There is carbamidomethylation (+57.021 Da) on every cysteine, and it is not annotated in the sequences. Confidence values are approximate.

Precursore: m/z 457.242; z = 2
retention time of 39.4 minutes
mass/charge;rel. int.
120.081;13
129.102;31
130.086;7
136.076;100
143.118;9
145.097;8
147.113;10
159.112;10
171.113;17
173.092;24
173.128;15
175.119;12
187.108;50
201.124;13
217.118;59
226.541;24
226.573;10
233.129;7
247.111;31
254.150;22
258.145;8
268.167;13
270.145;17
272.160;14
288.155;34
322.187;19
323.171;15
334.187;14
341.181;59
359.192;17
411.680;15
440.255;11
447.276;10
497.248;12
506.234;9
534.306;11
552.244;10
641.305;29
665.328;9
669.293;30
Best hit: unknown
Neutral mass: 912.469 Da

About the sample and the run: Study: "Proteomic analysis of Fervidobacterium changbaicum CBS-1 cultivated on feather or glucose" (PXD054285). Sampled organism(s): Fervidobacterium changbaicum. The sample: strain: CBS-1; genome: CP026721. The sample was digested using trypsin. Spectra were acquired on Orbitrap Exploris 480.